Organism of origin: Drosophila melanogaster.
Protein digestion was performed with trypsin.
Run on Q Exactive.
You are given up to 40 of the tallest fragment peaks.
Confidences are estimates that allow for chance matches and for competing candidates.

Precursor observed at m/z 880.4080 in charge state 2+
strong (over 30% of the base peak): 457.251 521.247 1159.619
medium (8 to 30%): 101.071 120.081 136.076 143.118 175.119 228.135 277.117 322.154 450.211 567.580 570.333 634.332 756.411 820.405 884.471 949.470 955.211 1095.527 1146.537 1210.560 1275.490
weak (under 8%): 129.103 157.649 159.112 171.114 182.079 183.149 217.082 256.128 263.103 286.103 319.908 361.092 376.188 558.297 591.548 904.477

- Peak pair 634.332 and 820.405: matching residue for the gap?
  Peak-to-peak difference 186.073; matches tryptophan (W), residue mass 186.079.

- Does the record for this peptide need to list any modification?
  Yes. Modification entry: oxidation on M13.

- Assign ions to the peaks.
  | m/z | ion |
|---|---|
| 175.119 | y1 |
| 322.154 | y2 |
| 450.211 | y3 |
| 521.247 | y4 |
| 634.332 | y5 |
| 820.405 | y6 |
| 1095.527 | y8 |
| 1210.560 | y9 |
| 457.251 | y4-CH4SO |
| 570.333 | y5-CH4SO |
| 756.411 | y6-CH4SO |
| 884.471 | y7-CH4SO |
| 256.128 | b3-H2O |
| 159.112 | a2 |
| 101.071 | imm. Q |
| 120.081 | imm. F |

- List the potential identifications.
  VSSEFDFQWLAQM[+15.9949]R [0.99]

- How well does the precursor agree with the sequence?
  Calculated m/z: 880.4091; error: -1.2 ppm.

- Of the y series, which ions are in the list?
  y1, y2, y3, y4, y5, y6, y8 and y9.